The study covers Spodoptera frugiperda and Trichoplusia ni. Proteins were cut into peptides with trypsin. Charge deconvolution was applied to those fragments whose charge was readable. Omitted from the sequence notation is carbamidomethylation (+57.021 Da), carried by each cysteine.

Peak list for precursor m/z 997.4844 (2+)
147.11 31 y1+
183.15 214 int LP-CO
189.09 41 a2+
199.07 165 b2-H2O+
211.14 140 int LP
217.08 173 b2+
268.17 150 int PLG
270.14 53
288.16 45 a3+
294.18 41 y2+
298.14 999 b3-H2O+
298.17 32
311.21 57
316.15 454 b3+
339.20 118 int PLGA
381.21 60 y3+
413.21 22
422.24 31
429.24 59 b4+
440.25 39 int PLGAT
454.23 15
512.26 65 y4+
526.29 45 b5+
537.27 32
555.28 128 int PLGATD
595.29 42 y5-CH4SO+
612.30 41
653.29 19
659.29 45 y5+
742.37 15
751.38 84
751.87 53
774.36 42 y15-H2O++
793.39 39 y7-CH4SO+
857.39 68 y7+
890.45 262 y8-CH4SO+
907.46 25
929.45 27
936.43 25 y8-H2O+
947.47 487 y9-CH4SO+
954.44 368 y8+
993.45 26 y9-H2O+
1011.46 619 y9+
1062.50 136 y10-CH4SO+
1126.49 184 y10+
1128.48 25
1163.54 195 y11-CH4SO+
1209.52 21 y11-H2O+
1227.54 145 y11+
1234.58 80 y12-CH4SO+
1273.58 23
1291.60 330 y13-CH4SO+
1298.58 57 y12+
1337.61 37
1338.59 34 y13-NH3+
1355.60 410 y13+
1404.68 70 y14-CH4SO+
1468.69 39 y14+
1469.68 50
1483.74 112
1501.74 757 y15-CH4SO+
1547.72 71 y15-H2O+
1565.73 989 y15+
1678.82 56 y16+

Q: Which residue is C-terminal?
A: Lysine, K.

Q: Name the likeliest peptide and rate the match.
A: DTVLPLGATDGPPTM(ox)MSFK (prob. 95%)

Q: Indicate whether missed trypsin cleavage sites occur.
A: No missed sites.

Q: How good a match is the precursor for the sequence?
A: From the calculated m/z, 997.4841, an error of +0.3 ppm follows.

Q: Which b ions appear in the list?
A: b2, b3, b4 and b5.